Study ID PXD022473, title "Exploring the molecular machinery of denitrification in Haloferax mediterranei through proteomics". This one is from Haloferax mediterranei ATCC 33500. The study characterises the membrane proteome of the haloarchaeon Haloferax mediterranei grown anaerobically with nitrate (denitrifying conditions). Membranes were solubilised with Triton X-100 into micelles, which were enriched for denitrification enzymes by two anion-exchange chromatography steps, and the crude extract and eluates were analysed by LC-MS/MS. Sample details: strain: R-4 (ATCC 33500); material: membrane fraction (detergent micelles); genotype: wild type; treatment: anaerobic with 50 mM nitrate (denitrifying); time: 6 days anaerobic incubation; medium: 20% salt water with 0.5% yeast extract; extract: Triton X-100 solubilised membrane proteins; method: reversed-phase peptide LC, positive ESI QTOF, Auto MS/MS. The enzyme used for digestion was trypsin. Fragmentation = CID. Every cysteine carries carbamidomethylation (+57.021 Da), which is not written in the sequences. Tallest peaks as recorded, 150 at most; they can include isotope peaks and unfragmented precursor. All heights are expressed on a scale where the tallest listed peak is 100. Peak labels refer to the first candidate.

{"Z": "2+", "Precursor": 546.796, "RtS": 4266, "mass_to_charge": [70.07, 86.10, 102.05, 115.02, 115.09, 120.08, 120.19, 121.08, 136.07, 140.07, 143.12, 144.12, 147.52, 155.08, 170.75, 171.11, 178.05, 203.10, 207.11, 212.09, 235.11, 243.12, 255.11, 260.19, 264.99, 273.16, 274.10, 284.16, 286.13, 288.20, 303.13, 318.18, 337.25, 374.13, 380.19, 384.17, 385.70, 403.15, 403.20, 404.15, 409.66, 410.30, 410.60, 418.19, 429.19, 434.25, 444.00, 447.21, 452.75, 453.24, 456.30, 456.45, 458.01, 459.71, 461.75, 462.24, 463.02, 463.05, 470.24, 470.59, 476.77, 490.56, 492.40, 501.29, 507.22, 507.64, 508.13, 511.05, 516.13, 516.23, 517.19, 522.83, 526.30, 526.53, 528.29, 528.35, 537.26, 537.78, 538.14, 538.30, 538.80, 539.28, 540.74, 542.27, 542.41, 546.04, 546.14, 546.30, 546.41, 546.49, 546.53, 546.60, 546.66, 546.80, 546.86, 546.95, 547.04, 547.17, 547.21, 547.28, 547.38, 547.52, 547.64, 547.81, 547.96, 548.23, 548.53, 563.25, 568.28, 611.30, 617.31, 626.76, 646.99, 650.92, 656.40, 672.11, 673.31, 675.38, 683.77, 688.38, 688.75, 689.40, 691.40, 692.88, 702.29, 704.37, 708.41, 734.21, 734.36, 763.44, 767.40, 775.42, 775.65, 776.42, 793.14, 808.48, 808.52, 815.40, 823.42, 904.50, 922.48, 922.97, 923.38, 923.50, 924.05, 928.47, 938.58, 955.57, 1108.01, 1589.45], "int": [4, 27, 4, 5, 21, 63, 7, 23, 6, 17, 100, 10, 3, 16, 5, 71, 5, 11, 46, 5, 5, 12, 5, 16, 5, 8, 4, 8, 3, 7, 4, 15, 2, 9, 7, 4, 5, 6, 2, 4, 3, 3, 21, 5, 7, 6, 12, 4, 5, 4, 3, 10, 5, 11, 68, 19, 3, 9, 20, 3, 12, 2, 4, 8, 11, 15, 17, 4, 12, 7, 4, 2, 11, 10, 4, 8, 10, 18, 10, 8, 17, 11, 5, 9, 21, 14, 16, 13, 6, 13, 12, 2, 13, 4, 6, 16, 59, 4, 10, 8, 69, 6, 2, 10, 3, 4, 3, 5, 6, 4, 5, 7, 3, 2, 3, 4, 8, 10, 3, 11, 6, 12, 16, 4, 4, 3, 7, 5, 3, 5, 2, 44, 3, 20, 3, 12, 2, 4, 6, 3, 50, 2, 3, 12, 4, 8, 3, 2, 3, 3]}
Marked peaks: y2 +LK at 260.19 | y6 at 688.38 | y7 +S at 775.42 | y8 +F at 922.48 | y8++ at 461.75 | b2 +GI at 171.11 | b3 +F at 318.18 | y8-H2O++ at 452.75 | y8-NH3++ at 453.24 | b8-H2O at 815.40 | b9-H2O at 928.47 | a2 at 143.12 | parent-H2O++ at 537.78 | parent++ at 546.80 | internal-GEEL at 429.19 | immonium L/I at 86.10 | immonium F at 120.08 | a2 13C at 144.12 | y7 13C at 776.42
Hits:
  GIFSGEELLK - 75%
Measured neutral mass: 1091.577 Da